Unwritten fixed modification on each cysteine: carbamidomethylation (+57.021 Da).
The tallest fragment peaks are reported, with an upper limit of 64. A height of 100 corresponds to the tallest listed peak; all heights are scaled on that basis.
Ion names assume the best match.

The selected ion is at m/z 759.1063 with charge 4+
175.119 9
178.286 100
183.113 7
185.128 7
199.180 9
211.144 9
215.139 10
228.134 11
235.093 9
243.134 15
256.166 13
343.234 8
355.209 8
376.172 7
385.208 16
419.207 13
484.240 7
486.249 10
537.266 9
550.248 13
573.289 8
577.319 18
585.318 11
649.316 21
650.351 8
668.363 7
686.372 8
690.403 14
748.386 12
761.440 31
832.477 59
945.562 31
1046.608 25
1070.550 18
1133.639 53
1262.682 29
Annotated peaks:
y1 175.119
a2 235.093
y3-CH4SO 355.209
b3 376.172
y3 419.207
y4-CH4SO 486.249
y4 550.248
y5-CH4SO 585.318
y5 649.316
y6 748.386
Peptide: MMLTDSVSSVQIEDAASQSAAYVVMPM[+15.9949]R (possible, 60%)
Observed mass: 3032.396 Da

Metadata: Organism of origin: Escherichia coli. Experimental condition: run type: fraction series; strain: K12; material: affinity pull-down eluate from cell lysate; genotype: SPA-tagged nusG; treatment: anti-FLAG pull-down, bait NusG; extract: sulfo-SDA crosslinked tryptic peptides, peptide size exclusion fraction; fraction: SEC fraction 06. Digest: trypsin. What were the spectra measured on? Orbitrap Fusion Lumos.